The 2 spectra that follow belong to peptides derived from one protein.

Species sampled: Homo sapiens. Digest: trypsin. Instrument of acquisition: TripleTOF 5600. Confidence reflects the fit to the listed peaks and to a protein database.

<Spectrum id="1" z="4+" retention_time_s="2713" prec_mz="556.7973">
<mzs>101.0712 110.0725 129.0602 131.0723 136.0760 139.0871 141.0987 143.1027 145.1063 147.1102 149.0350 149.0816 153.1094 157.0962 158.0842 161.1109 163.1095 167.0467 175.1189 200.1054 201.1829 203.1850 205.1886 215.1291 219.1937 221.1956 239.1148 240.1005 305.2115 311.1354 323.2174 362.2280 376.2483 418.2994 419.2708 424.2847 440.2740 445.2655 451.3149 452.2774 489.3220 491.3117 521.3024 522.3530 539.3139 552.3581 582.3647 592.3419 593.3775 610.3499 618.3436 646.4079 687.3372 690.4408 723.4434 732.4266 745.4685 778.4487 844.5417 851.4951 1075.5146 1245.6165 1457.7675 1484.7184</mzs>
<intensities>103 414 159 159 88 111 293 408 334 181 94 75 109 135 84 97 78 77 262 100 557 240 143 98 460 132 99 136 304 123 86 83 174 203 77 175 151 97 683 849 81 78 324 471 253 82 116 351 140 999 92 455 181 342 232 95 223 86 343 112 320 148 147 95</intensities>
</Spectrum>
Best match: [iTRAQ8plex]-FSALQQAVPTESTDNRR
Estimated confidence: very strong, 99%
Explained peaks: [(101.0712, "Imm-Q"), (175.1189, "y1"), (305.2115, "cleaved tag"), (424.2847, "a1"), (445.2655, "y3"), (452.2774, "b1"), (521.3024, "b2-H2O"), (539.3139, "b2"), (592.3419, "b3-H2O"), (610.3499, "b3"), (687.3372, "y12++"), (723.4434, "b4"), (851.4951, "b5"), (1075.5146, "y9"), (1245.6165, "y11"), (1484.7184, "y13-NH3")]

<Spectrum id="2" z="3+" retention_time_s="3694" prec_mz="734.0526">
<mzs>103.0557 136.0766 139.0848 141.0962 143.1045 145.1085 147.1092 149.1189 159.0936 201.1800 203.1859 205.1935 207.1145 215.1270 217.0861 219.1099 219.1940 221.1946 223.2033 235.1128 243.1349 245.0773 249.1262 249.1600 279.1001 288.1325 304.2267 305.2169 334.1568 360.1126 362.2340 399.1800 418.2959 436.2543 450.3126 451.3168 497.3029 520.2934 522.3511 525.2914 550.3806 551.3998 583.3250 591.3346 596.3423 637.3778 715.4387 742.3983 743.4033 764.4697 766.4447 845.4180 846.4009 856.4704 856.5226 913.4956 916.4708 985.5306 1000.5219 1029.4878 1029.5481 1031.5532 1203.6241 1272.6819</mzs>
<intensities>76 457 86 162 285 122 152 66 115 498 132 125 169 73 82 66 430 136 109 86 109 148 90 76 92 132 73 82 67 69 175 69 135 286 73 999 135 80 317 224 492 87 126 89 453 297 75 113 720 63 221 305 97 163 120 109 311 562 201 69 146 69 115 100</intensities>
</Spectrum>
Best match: [iTRAQ8plex]-MFFDALYDEDVVK[iTRAQ8plex]
Estimated confidence: very strong, 99%
Explained peaks: [(136.0766, "Imm-Y"), (436.2543, "b1"), (451.3168, "y1"), (550.3806, "y2"), (583.3250, "b2"), (764.4697, "y4"), (845.4180, "b4"), (916.4708, "b5"), (1029.5481, "b6")]

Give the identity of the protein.
Eukaryotic translation initiation factor 4 gamma 1 (EIF4G1, Q04637).